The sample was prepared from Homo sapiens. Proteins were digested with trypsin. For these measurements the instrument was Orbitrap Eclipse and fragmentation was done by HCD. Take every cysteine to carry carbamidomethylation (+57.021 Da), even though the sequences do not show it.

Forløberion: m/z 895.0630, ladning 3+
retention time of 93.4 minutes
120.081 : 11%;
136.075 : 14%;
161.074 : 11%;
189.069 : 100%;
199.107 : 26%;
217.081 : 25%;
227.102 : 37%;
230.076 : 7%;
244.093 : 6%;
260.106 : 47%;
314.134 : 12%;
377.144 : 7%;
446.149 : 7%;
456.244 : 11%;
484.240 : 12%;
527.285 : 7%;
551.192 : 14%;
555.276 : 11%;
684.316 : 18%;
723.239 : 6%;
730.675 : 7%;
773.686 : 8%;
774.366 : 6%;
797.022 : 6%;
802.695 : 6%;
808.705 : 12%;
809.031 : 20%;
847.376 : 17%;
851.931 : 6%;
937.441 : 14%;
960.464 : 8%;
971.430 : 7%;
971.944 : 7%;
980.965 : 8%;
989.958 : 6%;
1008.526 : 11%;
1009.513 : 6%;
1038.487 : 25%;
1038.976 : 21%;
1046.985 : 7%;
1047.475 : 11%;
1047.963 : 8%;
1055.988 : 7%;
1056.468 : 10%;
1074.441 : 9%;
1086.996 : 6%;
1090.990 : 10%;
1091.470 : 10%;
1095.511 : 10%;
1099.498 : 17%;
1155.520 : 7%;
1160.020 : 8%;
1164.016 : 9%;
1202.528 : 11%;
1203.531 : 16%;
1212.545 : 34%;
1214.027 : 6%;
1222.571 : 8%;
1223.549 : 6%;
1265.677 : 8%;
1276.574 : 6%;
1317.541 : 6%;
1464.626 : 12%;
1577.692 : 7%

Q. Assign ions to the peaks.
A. immonium F 120.08, immonium Y 136.08, a2 161.07, b2 189.07, internal PE-CO 199.11, y2-H2O 217.08, internal PE 227.10, internal DN 230.08, internal NE 244.09, b3 260.11, internal PES 314.13, y4-H2O 446.15, internal PESGL 484.24, y5 551.19, internal PESGLA 555.28, y7 723.24, b18++ 980.97, y19-H2O++ 1046.99, y19-NH3++ 1047.48, y19++ 1055.99, y10 1074.44, y20-NH3++ 1090.99, y20++ 1099.50, y21-NH3++ 1155.52, y21++ 1164.02, y11 1202.53, y22-H2O++ 1203.53, y22++ 1212.55, y24++ 1276.57, y12 1317.54, y13 1464.63, y14 1577.69

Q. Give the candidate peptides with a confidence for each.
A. MGAPESGLAEYLFDKHTLGDSDNES (secure, 99%)